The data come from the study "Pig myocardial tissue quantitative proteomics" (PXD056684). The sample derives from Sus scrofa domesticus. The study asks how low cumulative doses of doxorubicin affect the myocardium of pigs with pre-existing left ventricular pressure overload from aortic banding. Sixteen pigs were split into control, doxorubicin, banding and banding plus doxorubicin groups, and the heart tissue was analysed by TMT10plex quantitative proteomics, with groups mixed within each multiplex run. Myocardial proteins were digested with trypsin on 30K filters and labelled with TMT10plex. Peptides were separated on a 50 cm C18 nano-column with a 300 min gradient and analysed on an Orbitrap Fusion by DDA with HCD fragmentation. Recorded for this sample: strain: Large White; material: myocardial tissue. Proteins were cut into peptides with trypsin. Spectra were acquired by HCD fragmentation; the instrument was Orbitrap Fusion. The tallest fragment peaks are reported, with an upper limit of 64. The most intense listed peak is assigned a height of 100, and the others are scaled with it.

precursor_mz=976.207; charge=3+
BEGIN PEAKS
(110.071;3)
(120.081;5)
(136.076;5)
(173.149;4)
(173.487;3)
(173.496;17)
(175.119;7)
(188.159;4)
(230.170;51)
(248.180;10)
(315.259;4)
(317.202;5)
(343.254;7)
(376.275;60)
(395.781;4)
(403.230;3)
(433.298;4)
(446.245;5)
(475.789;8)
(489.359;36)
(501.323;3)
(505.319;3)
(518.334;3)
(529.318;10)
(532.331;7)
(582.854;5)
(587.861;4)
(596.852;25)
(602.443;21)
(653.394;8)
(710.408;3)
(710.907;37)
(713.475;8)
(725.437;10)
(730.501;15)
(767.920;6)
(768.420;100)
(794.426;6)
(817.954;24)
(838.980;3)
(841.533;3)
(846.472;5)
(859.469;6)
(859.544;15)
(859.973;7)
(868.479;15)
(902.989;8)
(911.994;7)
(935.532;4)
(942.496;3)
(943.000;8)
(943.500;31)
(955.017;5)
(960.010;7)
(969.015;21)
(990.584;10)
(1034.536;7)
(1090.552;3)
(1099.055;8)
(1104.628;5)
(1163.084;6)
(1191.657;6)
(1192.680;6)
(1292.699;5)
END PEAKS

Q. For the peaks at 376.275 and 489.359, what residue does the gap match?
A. Gap: 113.084 | Match: leucine or isoleucine (L/I) | Residue mass: 113.084

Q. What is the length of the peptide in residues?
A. 19 residues in total.

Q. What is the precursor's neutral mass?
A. It is 2925.599 Da, since (m/z − 1.00728) × 3 gives that value.

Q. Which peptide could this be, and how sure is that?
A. [+229.1629]-SEFK[+229.1629]LELDDVTSNMEQIIK[+229.1629]
Posterior probability: 0.99
Next best: -

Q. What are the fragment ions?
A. immonium F = 120.081 | tag ion = 230.170 | b1 = 317.202 | y1 = 376.275 | b2 = 446.245 | b4(2+) = 475.789 | y2 = 489.359 | b5(2+) = 532.331 | b6(2+) = 596.852 | y3 = 602.443 | b7(2+) = 653.394 | b8(2+) = 710.907 | y4-NH3 = 713.475 | y4 = 730.501 | b9(2+) = 768.420 | b10(2+) = 817.954 | y5-H2O = 841.533 | b11-H2O(2+) = 859.469 | y5 = 859.544 | b11-NH3(2+) = 859.973 | b11(2+) = 868.479 | b12-H2O(2+) = 902.989 | b12(2+) = 911.994 | b13-H2O(2+) = 960.010 | b13(2+) = 969.015 | y6 = 990.584 | b14(2+) = 1034.536 | b15-NH3(2+) = 1090.552 | b15(2+) = 1099.055 | y7 = 1104.628 | b16(2+) = 1163.084 | y8 = 1191.657 | y9 = 1292.699

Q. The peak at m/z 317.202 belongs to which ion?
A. The signal at m/z 317.202 is annotated b1: the first residue (S), charge 1+.

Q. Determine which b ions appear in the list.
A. b1, b2, b4, b5, b6, b7, b8, b9, b10, b11, b12, b13, b14, b15 and b16.

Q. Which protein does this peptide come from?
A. Myosin-7 (MYH7, P79293), residues 1222 to 1240; the same sequence is also encoded elsewhere (other genes: 17).

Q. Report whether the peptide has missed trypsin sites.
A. The sequence shows 1: after K4.